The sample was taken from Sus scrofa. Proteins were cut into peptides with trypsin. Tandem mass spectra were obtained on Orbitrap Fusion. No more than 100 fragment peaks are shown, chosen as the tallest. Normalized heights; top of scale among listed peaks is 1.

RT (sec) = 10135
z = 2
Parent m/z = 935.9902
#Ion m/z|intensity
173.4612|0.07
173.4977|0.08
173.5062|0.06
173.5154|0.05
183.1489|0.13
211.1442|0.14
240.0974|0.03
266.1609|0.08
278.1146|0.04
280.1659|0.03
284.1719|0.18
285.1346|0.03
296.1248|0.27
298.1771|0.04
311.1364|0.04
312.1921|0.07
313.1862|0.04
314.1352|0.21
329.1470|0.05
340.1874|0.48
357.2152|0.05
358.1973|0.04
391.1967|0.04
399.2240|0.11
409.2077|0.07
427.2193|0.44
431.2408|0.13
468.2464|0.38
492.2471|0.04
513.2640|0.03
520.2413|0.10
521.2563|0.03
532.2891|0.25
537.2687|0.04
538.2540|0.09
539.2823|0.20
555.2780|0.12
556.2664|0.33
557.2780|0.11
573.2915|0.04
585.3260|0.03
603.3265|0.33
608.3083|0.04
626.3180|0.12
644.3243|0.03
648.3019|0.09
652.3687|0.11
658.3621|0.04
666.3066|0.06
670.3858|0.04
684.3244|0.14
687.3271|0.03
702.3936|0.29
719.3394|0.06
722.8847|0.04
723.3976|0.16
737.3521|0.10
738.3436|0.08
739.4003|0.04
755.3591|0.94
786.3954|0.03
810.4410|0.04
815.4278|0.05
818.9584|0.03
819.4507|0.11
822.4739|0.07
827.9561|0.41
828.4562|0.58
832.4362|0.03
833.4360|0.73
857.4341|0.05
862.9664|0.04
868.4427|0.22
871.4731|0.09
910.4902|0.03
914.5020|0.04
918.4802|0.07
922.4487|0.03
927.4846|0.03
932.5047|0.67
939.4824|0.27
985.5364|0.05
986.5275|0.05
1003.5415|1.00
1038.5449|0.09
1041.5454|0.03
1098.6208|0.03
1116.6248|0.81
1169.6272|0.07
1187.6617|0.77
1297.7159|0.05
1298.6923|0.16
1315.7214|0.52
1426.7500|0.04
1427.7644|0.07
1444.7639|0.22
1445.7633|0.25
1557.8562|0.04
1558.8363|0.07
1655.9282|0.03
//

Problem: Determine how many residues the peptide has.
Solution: 17 residues in total.

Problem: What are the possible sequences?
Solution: [Acetyl]-SSPLEQALAVMVATFHK [confident]

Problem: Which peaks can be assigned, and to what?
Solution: {"183.1489": "internal PL-CO", "211.1442": "internal PL", "266.1609": "y2-H2O", "280.1659": "internal SPL-H2O", "284.1719": "y2", "285.1346": "internal FH", "296.1248": "b3-H2O", "298.1771": "internal SPL", "311.1364": "internal EQA-H2O", "313.1862": "internal QAL", "314.1352": "b3", "329.1470": "internal EQA", "340.1874": "internal PLE", "399.2240": "a4", "409.2077": "b4-H2O", "427.2193": "b4", "431.2408": "y3", "468.2464": "internal PLEQ", "532.2891": "y4", "538.2540": "b5-H2O", "539.2823": "internal PLEQA", "556.2664": "b5", "603.3265": "y5", "652.3687": "internal PLEQAL", "658.3621": "y12^2+", "666.3066": "b6-H2O", "684.3244": "b6", "702.3936": "y6", "722.8847": "y13^2+", "737.3521": "b7-H2O", "755.3591": "b7", "815.4278": "y7-H2O", "827.9561": "y15^2+", "828.4562": "y15^2+ 13C", "833.4360": "y7", "868.4427": "b8", "871.4731": "y16^2+", "914.5020": "y8-H2O", "922.4487": "b9-NH3", "927.4846": "parent-NH3^2+", "932.5047": "y8", "939.4824": "b9", "985.5364": "y9-H2O", "1003.5415": "y9", "1038.5449": "b10", "1098.6208": "y10-H2O", "1116.6248": "y10", "1187.6617": "y11", "1297.7159": "y12-H2O", "1298.6923": "y12-NH3", "1315.7214": "y12", "1426.7500": "y13-H2O", "1427.7644": "y13-H2O 13C", "1444.7639": "y13", "1445.7633": "y13 13C", "1557.8562": "y14"}

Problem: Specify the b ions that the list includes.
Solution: b3, b4, b5, b6, b7, b8, b9 and b10.

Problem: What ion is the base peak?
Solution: m/z 1003.5415 is labelled y9, which refers to the last 9 residues (AVMVATFHK), charge 1+.